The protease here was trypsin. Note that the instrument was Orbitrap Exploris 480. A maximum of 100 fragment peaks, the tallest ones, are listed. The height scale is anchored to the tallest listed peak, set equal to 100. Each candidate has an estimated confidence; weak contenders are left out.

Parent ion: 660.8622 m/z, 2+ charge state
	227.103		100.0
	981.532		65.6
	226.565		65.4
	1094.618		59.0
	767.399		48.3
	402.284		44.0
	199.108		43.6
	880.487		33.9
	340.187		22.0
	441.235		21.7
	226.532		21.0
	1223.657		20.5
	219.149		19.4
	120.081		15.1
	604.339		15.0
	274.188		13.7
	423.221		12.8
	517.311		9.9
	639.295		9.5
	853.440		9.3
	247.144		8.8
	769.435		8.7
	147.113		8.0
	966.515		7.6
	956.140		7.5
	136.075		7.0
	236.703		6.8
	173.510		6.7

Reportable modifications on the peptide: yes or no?
Negative.

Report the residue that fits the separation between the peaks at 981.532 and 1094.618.
The peaks are 113.086 apart, matching leucine or isoleucine (L/I) with residue mass 113.084.

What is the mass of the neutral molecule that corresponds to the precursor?
By the relation M = (m/z − 1.00728) × 2, M is 1319.710 Da.

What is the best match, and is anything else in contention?
1. PELTLYSDVRK 99%

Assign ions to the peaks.
147.113: y1
402.284: y3
517.311: y4
604.339: y5
767.399: y6
880.487: y7
981.532: y8
1094.618: y9
1223.657: y10
227.103: b2
340.187: b3
441.235: b4
423.221: b4-H2O
199.108: a2
136.075: immonium Y

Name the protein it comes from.
Uncharacterized protein (Ferpe_1924, H9UEN0), residues 377 to 387.

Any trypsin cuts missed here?
The number of missed sites is 1: after R10.

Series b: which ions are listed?
b2, b3 and b4.

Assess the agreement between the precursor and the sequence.
Computed m/z 660.8615, giving +1.0 ppm error.